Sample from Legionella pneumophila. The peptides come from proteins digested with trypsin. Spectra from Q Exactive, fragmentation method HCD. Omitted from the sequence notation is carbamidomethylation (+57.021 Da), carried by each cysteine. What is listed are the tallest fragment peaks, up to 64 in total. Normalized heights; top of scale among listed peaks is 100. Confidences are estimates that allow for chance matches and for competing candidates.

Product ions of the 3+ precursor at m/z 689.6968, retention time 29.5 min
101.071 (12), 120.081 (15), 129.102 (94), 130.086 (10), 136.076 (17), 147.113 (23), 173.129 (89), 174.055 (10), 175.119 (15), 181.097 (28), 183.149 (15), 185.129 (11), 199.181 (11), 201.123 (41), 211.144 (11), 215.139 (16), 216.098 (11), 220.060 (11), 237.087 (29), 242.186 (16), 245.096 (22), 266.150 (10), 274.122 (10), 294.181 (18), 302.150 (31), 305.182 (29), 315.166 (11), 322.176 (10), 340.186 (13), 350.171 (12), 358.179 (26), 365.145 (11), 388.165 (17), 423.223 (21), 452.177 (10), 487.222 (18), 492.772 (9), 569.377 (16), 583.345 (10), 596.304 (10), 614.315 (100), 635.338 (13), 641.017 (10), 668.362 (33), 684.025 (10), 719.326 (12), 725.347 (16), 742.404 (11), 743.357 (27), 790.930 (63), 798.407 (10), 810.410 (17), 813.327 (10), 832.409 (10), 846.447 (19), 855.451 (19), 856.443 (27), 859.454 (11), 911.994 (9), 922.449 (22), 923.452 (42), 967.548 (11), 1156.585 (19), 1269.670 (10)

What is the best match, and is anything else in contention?
1) M[Oxidation]PIEPTIIGDKIEPPDSAK: high, 99%

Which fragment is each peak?
y1 147.113; y3 305.182; y6 614.315; y7 743.357; y8 856.443; y9++ 492.772; y11 1156.585; y12 1269.670; y12++ 635.338; y14++ 742.404; y15++ 790.930; y16++ 855.451; y17++ 911.994; b2 245.096; b3 358.179; b4 487.222; b7 798.407; y1-H2O 129.102; y1-NH3 130.086; y2-NH3 201.123; y6-H2O 596.304; y7-H2O 725.347; y16-H2O++ 846.447; b2-CH4SO 181.097; b3-CH4SO 294.181; b4-CH4SO 423.223; precursor-CH4SO+++ 668.362; precursor-NH3+++ 684.025; int(PI-CO) 183.149; int(PI) 211.144; int(TI) 215.139; int(KI) 242.186; int(PIE-H2O) 322.176; int(PIE) 340.186

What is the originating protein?
Putative copper efflux ATPase (copA2, Q8RNQ3), residues 649 to 667; it is shared, with other genes numbering 1.

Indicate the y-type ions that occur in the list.
y1, y3, y6, y7, y8, y9, y11, y12, y14, y15, y16 and y17.

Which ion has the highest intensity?
mz=614.315; ion=y6; description=the last 6 residues (PPDSAK), charge 1+

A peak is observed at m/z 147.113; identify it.
The peak at m/z 147.113 belongs to y1, i.e. the last residue (K), charge 1+.